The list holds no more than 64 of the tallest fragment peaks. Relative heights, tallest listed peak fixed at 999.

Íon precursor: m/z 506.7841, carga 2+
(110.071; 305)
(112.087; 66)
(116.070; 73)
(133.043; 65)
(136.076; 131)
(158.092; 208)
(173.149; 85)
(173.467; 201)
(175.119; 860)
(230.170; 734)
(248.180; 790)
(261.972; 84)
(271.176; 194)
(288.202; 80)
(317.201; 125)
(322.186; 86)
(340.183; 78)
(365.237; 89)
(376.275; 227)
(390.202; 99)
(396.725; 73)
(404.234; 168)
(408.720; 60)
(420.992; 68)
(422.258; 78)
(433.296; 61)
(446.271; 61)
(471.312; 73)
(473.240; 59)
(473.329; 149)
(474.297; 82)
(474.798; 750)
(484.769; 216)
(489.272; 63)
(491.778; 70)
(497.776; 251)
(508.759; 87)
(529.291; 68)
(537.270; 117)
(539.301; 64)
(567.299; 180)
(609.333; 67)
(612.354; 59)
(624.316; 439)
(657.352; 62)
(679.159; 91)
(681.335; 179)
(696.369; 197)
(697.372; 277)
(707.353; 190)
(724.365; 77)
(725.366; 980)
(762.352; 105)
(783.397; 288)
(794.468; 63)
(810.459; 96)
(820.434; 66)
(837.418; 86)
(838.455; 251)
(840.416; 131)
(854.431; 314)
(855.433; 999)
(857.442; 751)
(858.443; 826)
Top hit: (tmt)-SSYGTLR
Conf.: 99%
Mods: a TMT 6/10/11-plex tag on the N-terminus
Calculated mass: 1011.5552 Da
Cleavages seen: 6 of 6
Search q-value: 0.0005
From protein: Uncharacterized protein (CTHT_0027170, G0S6X1)
Protein positions: 68-74
Taxon: Chaetomium thermophilum
Explained peaks: b5 725.366; y1 175.119; intact tag 230.170; b4 624.316; a5 697.372; parent-18^2 497.776; b6 838.455; y1-17 158.092; y6 696.369; y2-17 271.176; b5-18 707.353; b3 567.299; b2 404.234; immonium Y 136.076; b1 317.201; a6 810.459; y2 288.202; y5 609.333; b6-18 820.434; immonium R-17 112.087; a3 539.301; y4 446.271

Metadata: Source species: Thermochaetoides thermophila. Experimental condition: strain: CGMCC 3.17990; material: mycelium; medium: CCM medium; time: 3 days growth; temperature: 30, 50 and 55 °C mixed in one TMT set; fraction: 13. enzyme=trypsin. Spectra were acquired by HCD fragmentation; the instrument was Q Exactive Plus.